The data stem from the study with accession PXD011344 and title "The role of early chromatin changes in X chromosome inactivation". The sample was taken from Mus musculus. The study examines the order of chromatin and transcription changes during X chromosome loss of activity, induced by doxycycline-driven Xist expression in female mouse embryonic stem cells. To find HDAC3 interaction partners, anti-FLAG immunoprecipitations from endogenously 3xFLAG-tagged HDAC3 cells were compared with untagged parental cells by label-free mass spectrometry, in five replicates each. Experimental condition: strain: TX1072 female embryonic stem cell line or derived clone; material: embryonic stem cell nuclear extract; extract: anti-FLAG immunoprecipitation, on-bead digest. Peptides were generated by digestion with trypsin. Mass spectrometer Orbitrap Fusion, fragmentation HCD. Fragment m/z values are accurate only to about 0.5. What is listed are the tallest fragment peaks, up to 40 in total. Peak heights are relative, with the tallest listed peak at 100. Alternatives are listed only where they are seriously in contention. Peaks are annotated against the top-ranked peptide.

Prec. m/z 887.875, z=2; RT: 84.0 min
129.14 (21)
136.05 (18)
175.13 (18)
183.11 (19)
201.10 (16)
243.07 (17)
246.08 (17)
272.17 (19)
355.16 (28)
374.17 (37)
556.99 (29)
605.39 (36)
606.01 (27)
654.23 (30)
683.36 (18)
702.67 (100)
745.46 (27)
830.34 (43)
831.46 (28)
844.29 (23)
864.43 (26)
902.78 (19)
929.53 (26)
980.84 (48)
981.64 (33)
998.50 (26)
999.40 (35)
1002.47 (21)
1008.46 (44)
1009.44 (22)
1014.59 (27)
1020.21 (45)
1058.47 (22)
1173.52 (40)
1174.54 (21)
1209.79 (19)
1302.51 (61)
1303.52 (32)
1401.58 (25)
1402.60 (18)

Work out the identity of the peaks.
175.13 y1+, 246.08 b2+, 374.17 b3+, 683.36 y5+, 830.34 y6+, 831.46 y6+ iso1, 929.53 y7+, 1058.47 y8+, 1173.52 y9+, 1174.54 y9+ iso1, 1302.51 y10+, 1303.52 y10+ iso1, 1401.58 y11+, 1402.60 y11+ iso1

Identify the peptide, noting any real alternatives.
MNQVEDEVFEEFCR
Assignment confidence: very high, 99%

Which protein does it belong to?
Structural maintenance of chromosomes protein 1A (Smc1a, Q9CU62), residues 769 to 782.

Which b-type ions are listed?
b2 and b3.